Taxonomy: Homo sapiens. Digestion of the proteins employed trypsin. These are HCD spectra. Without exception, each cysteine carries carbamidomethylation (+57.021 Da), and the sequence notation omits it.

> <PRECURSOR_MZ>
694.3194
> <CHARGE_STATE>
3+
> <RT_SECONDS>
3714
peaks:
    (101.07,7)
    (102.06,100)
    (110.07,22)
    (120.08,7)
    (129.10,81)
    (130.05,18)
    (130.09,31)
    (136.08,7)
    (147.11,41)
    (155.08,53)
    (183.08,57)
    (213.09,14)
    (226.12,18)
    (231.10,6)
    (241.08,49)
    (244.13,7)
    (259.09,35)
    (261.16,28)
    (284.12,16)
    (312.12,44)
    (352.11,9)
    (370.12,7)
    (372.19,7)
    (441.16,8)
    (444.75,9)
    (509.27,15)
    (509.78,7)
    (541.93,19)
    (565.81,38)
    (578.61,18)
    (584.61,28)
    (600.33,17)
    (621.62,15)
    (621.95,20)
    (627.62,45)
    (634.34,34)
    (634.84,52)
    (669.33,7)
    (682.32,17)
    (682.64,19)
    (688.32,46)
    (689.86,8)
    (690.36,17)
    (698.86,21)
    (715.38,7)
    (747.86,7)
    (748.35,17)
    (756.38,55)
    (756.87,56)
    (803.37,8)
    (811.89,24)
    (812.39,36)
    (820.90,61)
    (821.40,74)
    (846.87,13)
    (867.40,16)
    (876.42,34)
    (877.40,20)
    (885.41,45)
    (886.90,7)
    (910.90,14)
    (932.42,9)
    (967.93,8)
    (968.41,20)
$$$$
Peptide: [Gln->pyro-Glu]-QAEEEDEHLERTLEQNK - 99%
Modified residues: cyclisation to pyroglutamate on the N-terminus | Formula: C85H133N25O36 | Theoretical neutral mass: 2079.9345 Da | Source protein: EH domain-binding protein 1 (EHBP1, Q8NDI1) | Protein positions: 1202-1218 | Neutral mass: 2079.936 Da | Residues the ladder does not order: Q1-A2, R11-E14
Peak assignments: 147.11 y1, 261.16 y2, 444.75 y7^2, 509.27 y8^2, 565.81 y9^2, 634.34 y10^2, 698.86 y11^2, 756.38 y12^2, 820.90 y13^2, 885.41 y14^2, 183.08 b2, 312.12 b3, 441.16 b4, 846.87 b14^2, 910.90 b15^2, 967.93 b16^2, 129.10 y1-H2O, 130.09 y1-NH3, 244.13 y2-NH3, 372.19 y3-NH3, 689.86 y11-H2O^2, 690.36 y11-NH3^2, 747.86 y12-NH3^2, 811.89 y13-H2O^2, 812.39 y13-NH3^2, 876.42 y14-H2O^2, 155.08 a2, 284.12 a3, 688.32 precursor-H2O^3, 231.10 internal-EE-CO, 241.08 internal-EE-H2O, 259.09 internal-EE, 101.07 immonium Q, 102.06 immonium E, 110.07 immonium H, 634.84 y10^2+i, 756.87 y12^2+i, 821.40 y13^2+i